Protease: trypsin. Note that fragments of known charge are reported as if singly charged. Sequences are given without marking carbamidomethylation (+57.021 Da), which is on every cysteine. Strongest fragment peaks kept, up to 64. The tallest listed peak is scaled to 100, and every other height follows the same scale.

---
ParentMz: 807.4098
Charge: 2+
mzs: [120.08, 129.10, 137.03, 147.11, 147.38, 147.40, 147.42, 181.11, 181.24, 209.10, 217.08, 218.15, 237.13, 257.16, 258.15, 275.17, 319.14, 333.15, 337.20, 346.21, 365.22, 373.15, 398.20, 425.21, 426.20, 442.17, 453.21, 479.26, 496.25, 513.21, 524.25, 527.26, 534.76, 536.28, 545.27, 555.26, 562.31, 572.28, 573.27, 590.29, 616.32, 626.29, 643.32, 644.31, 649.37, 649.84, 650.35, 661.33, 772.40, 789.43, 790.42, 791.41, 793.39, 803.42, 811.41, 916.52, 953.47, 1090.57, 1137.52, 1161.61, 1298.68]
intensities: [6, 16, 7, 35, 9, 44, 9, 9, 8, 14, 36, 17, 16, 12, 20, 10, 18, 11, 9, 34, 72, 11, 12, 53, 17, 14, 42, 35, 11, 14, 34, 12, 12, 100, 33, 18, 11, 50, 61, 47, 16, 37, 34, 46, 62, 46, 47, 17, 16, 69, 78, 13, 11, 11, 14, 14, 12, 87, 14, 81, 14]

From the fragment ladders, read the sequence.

The precursor sits at m/z 807.4098 with charge 2+, so the neutral mass is 1612.805 Da.

y series, read from the C-terminus, starting from water plus a proton (19.018):
y1 147.11: +128.09 = K
y2 275.17: +128.06 = Q
y3 346.21: +71.04 = A
y? 803.42: +457.21 = a stretch of undetermined residues
y? 916.52: +113.10 = L/I
y? 1090.57: +174.05 = possibly S + S
y? 1161.61: +71.04 = A
y? 1298.68: +137.07 = H
Whole peptide (MH+) minus the last y ion: 315.13 = a gap, perhaps E + W

Stepping through the b ions from the N-terminus, beginning from a proton (1.007):
b2 217.08: +216.07 = a gap, perhaps D + T, or E + S
b4 453.21: +236.13 = a gap, perhaps H + V
b5 524.25: +71.04 = A
b? 811.41: +287.16 = a gap, perhaps M + R

b 217.08 plus y 1298.68 differs from the neutral mass plus two protons by 99.06 = V

Putting the steps together: [gap 216.07]VHA[gap 174.05]L[gap 457.21]AQK. This is not a full sequence. L = Leu or Ile.

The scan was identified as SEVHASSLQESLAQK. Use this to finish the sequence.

- SE: calculated 216.075, observed 216.07
- SS: calculated 174.064, observed 174.05
- QESL: calculated 457.217, observed 457.21
Its calculated mass is 1612.806 Da, and the precursor gives 1612.805.

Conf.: firm
Assigned peaks:
1090.57	y10
1161.61	y11
425.21	a4
649.84	y12^2
453.21	b4
626.29	b12-NH3^2
217.08	b2
147.11	y1
346.21	y3
524.25	b5
258.15	y2-NH3
661.33	b13-H2O^2
129.10	y1-H2O
811.41	b8
1298.68	y12
916.52	y8
1137.52	b11-H2O
534.76	b10^2
257.16	y2-H2O
496.25	a5
803.42	y7
793.39	b8-H2O
275.17	y2